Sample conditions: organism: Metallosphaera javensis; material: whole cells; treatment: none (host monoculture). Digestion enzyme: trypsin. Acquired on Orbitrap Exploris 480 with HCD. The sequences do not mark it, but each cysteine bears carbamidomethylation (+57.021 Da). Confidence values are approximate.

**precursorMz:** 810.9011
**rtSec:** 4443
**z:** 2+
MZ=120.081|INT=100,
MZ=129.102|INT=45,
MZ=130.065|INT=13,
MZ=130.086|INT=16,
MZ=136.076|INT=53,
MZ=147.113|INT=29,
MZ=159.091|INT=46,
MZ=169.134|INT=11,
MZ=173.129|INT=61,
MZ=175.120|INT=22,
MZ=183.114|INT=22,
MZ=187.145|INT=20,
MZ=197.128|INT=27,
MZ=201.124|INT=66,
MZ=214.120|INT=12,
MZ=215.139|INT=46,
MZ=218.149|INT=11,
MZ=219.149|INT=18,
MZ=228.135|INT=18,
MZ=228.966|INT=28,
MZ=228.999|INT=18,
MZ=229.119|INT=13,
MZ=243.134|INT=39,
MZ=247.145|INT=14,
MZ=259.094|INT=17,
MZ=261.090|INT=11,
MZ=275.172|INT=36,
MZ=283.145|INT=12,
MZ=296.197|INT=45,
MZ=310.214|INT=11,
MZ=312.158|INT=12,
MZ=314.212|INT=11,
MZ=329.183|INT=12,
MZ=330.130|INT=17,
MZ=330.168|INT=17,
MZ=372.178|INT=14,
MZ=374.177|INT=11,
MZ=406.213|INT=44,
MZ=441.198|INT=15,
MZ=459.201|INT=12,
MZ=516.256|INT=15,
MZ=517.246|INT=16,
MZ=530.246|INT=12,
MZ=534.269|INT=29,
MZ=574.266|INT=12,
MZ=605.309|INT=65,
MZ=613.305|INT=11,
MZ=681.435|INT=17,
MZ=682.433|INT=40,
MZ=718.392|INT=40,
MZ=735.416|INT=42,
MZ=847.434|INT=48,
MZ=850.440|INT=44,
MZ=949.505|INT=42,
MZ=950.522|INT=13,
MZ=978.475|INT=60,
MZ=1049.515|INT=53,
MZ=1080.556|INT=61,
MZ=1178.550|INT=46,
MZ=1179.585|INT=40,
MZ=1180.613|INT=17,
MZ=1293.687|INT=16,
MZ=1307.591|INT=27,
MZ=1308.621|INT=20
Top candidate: LSLEEAMELAQMGAK
Probability correct: 99%
Next best: n/a
Mods: none; Chemical formula: C68H117N17O24S2; Mass error: -1.4 ppm; Precursor neutral mass: 1619.788 Da; Residues whose order the peaks leave open: L1-S2
Identified fragments: 129.102 is y1-H2O; 130.086 is y1-NH3; 147.113 is y1; 173.129 is a2; 183.114 is b2-H2O; 201.124 is b2; 215.139 is int. LE-CO; 218.149 is y2; 243.134 is int. LE; 259.094 is int. EE; 261.090 is int. ME; 275.172 is y3; 296.197 is b3-H2O; 312.158 is int. SLE-H2O; 314.212 is b3; 330.130 is int. EEA; 330.168 is int. SLE; 372.178 is int. LEE; 374.177 is int. MEL; 406.213 is y4; 516.256 is y10-H2O++; 517.246 is y5-NH3; 534.269 is y5; 605.309 is y6; 718.392 is y7; 847.434 is y8; 978.475 is y9; 1049.515 is y10; 1178.550 is y11; 1307.591 is y12